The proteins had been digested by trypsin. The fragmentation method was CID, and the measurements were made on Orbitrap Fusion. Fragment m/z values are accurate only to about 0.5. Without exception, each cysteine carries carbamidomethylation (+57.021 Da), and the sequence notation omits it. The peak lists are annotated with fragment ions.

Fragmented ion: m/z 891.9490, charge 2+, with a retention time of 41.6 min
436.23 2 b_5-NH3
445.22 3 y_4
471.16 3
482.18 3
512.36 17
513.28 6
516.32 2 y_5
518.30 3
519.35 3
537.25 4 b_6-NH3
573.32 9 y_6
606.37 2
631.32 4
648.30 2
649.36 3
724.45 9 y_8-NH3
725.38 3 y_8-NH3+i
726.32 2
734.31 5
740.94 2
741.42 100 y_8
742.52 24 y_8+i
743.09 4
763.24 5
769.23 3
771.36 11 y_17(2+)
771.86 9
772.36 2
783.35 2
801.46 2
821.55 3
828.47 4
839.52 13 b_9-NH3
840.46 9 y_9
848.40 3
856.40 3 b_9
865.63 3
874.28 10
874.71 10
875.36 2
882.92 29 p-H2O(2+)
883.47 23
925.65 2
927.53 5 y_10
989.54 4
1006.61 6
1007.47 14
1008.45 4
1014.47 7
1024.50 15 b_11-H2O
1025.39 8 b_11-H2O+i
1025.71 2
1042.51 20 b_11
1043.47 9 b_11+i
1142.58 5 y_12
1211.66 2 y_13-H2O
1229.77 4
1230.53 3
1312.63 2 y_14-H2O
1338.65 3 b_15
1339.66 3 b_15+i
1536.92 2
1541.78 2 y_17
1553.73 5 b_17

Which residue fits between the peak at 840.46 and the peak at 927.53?
The residue mass of serine (S) is 87.03, which matches the gap of 87.07.

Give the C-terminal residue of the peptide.
N = asparagine.

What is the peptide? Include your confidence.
{"QLGPGTSQSSVPAGASKPN": "99%"}